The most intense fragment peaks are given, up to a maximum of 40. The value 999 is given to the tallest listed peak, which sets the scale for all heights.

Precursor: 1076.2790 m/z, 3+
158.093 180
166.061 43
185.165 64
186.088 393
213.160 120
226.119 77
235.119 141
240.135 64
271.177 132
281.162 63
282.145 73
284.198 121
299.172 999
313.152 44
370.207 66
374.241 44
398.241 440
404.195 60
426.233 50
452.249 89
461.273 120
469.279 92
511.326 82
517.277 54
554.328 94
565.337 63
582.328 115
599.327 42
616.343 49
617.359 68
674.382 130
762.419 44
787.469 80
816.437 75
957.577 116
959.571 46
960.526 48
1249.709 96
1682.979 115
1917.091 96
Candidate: NAIVIAFPGASLGVPHPETSVLVGLLGGVSNIK, 90%
Chemical formula: C148H244N38O42
Theoretical neutral mass: 3225.8125 Da
Taxon: Neurospora crassa
Precursor neutral mass: 3225.815 Da
Order not fixed by the main ion series: N1-A2, A6-F7, P8-V14, P15-H16, P17-V23, G24-L25, G28-V29, N31-K33
Fragment annotation:
374.241  y3
461.273  y4
617.359  y6
674.382  y7
787.469  y8
957.577  y10
1682.979  y17
1917.091  y19
1249.709  y26^2+
186.088  b2
299.172  b3
398.241  b4
511.326  b5
281.162  b3-H2O
282.145  b3-NH3
565.337  b6-NH3
158.093  a2
271.177  a3
185.165  IV-CO internal
213.160  IV internal
226.119  PGA internal
235.119  PH internal
284.198  AIV internal
313.152  PGAS internal
426.233  PGASL internal

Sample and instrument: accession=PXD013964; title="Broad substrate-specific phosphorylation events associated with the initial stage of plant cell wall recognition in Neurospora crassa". Sample organism: Neurospora crassa. Digestion protease: trypsin. The peptides were measured on Q Exactive.